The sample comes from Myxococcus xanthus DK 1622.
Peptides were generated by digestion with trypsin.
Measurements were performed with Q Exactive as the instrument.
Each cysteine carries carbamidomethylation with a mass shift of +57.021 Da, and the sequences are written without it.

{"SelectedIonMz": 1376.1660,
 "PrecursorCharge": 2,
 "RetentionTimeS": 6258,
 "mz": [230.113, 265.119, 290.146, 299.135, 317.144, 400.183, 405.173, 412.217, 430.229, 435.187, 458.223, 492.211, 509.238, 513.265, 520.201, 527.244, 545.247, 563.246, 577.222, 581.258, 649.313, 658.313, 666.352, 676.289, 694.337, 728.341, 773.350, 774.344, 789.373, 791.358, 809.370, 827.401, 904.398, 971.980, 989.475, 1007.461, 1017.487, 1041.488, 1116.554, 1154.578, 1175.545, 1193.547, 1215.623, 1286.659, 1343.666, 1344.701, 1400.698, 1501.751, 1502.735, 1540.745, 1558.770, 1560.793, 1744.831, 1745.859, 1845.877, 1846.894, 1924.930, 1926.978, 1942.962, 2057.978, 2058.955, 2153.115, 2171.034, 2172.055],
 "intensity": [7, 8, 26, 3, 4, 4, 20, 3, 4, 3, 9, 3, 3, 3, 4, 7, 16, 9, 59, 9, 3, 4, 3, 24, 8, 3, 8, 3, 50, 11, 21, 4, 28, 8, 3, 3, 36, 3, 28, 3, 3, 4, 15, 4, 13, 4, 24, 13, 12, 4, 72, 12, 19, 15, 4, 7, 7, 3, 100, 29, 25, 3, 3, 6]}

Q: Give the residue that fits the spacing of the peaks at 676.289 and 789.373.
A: It works out to 113.084, which fits leucine or isoleucine (L/I) (residue mass 113.084).

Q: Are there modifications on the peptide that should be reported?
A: Nope.

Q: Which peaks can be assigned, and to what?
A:
- 230.113: int TGA
- 265.119: b2
- 290.146: y2
- 317.144: int STGA
- 405.173: y3
- 435.187: b4-H2O
- 492.211: b5-H2O
- 520.201: y4
- 563.246: b6-H2O
- 577.222: y5
- 581.258: b6
- 676.289: y6
- 694.337: b7
- 789.373: y7
- 791.358: b8-H2O
- 809.370: b8
- 904.398: y8
- 971.980: y19²⁺
- 1007.461: b10
- 1017.487: y9
- 1116.554: y10
- 1175.545: b11-H2O
- 1193.547: b11
- 1215.623: y11
- 1286.659: y12
- 1400.698: y14
- 1501.751: y15
- 1558.770: y16
- 1924.930: y19-H2O
- 1942.962: y19
- 2057.978: y20

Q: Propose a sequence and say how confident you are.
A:
1) YTSTGALDPTWGTGGAVVLDLVGDDDR (99%)

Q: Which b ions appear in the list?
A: b2, b6, b7, b8, b10 and b11.

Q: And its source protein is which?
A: Conserved domain protein (MXAN_5024, Q1D2E4), residues 270 to 296.

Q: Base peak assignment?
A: m/z 1942.962 = y19; the last 19 residues (PTWGTGGAVVLDLVGDDDR), charge 1+.